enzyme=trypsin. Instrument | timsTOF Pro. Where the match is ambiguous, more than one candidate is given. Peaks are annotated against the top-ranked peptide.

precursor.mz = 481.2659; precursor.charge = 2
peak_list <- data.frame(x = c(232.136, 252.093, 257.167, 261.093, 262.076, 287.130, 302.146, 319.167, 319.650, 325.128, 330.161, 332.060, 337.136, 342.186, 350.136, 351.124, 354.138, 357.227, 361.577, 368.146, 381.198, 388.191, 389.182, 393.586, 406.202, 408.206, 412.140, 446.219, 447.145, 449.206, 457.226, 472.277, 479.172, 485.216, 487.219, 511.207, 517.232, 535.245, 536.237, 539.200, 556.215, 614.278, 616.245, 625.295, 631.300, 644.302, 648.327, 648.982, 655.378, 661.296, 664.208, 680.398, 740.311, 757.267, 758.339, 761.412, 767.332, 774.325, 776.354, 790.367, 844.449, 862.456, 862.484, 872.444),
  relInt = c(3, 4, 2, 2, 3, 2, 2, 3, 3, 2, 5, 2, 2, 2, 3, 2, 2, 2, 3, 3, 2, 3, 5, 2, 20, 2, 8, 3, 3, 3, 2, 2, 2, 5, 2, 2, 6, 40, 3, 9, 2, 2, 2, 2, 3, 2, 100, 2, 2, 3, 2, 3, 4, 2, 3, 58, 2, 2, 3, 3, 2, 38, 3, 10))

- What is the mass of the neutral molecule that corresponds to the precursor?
  Applying (m/z − 1.00728) × 2 yields 960.517 Da.

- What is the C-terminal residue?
  R, arginine.

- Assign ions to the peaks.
  232.136,y2 +GR
319.167,y3 +S
406.202,y4 +S
535.245,y5 +E
648.327,y6 +L
761.412,y7 +I
862.456,y8 +T
302.146,y3-NH3
388.191,y4-H2O
517.232,y5-H2O
631.300,y6-NH3
844.449,y8-H2O
330.161,internal LES

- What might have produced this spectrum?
  VTILESSGR - 95%

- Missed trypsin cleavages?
  None were missed.

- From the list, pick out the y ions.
  y2, y3, y4, y5, y6, y7 and y8.